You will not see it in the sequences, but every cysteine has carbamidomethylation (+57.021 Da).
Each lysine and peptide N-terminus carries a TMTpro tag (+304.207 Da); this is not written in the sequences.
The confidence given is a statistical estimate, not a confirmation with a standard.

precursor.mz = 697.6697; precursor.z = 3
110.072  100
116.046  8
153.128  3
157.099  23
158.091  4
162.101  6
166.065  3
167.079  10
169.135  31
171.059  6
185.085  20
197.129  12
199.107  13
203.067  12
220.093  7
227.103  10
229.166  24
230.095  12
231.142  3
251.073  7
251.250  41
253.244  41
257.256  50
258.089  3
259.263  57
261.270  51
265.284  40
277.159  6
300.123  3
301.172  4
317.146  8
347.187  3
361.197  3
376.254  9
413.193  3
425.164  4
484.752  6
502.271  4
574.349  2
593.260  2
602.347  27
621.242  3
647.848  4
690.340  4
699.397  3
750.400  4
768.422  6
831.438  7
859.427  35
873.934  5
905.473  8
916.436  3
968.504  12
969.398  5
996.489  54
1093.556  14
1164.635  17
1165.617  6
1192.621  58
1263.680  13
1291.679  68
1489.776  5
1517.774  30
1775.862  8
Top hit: APEPCHPVVPEPCPSN (very high)
PTMs: only the fixed ones
Monoisotopic mass: 2089.9886 Da
Error: -0.6 ppm
Explained intensity: 50%
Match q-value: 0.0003
Neutral mass: 2089.987 Da
Fragment annotation: 220.093 (y2), 317.146 (y3), 376.254 (b1), 602.347 (b3), 699.397 (b4), 859.427 (b5), 996.489 (b6), 1192.621 (b8), 1291.679 (b9), 1517.774 (b11), 203.067 (y2-NH3), 574.349 (a3), 831.438 (a5), 1263.680 (a9), 1489.776 (a11), 169.135 (internal-PV-CO), 197.129 (internal-PV), 199.107 (internal-PE-CO), 227.103 (internal-PE), 230.095 (internal-PC-CO), 258.089 (internal-PC), 621.242 (internal-PEPCH), 690.340 (internal-PCHPVV), 110.072 (immonium H)

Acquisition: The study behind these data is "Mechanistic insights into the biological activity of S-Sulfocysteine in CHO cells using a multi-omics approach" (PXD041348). Sample organism: Cricetulus griseus. The sample: run type: fraction series; strain: CHO-K1 GS; material: cells; extract: tryptic peptides, high pH reversed-phase fraction; fraction: fraction 1. The protease here was trypsin. Spectrometer: timsTOF Pro.